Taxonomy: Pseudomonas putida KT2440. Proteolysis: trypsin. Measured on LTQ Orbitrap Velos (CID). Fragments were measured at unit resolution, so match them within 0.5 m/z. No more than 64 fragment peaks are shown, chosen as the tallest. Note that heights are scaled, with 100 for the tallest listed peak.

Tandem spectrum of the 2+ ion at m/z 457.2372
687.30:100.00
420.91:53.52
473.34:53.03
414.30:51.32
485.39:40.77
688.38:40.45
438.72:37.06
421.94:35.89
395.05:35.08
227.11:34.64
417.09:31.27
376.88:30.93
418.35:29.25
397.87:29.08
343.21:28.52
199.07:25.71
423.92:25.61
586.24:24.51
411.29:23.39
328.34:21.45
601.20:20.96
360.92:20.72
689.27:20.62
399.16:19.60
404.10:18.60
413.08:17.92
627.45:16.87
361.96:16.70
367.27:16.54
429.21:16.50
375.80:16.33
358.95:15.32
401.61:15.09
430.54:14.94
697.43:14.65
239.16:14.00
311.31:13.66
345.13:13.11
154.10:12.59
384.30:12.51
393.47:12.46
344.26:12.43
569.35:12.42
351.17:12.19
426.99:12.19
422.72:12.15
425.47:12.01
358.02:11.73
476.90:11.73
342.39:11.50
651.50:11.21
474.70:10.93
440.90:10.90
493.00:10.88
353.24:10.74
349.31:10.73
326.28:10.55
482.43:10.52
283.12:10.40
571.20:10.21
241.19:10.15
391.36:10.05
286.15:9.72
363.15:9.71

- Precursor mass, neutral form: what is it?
  It comes to 912.460 Da, via (m/z − 1.00728) × 2.

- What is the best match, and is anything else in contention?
    PETTAAPAR 99%

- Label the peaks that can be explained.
  a2: 199.07
b2: 227.11
b3: 328.34
y3: 343.21
b4-H2O: 411.29
y4: 414.30
b4: 429.21
y5: 485.39
b6: 571.20
y6: 586.24
y7: 687.30
y7 13C: 688.38

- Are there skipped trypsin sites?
  No, none.

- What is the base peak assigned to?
  m/z 687.30 represents y7, namely the last 7 residues (TTAAPAR), charge 1+.